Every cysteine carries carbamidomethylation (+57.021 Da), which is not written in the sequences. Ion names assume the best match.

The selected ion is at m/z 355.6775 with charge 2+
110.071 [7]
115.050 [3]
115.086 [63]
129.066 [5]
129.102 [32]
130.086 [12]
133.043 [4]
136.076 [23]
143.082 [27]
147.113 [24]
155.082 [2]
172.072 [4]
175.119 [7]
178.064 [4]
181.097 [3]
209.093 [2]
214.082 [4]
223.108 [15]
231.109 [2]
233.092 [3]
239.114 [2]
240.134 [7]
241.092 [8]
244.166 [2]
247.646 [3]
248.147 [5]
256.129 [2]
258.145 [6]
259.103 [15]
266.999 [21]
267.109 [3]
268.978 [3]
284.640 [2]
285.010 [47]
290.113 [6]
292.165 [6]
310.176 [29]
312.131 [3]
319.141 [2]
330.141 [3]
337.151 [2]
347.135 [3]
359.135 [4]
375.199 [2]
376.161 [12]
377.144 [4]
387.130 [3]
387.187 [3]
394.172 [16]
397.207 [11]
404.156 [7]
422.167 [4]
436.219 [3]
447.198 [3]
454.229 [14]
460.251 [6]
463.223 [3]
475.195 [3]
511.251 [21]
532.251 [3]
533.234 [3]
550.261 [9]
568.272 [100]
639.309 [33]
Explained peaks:
147.11,y1 +K
310.18,y2 +Y
397.21,y3 +S
454.23,y4 +G
511.25,y5 +G
256.13,y5 2+
568.27,y6 +G
284.64,y6 2+
639.31,y7 +A
143.08,b2 +AA
129.10,y1-H2O
130.09,y1-NH3
292.17,y2-H2O
436.22,y4-H2O
550.26,y6-H2O
239.11,b4-H2O
115.09,a2
115.05,int. GG
129.07,int. AG
172.07,int. GGG
259.10,int. GGGS
136.08,immonium Y
Matches:
1) AAGGGSYK: almost certain, 99%
Mods: none
Formula: C30H47N9O11
Calculated monoisotopic mass: 709.3395 Da
Precursor mass error: +1.3 ppm
Explained intensity: 63%
Bonds covered: 7 of 7
From protein: ATP-dependent RNA helicase DDX1 (DDX1, Q92499)
Residues: 695-702
Taxon: Homo sapiens
Residues whose order the peaks leave open: none

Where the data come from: The sample analysed here came from Homo sapiens. Conditions of this sample: clinical group: histologically normal; time: adult; material: retina; extract: basic reversed-phase peptide fractionation; method: basic reversed-phase fractionation, LTQ Orbitrap Elite; fraction: 09. The protein sample was treated with trypsin for digestion. Which fragmentation method? HCD.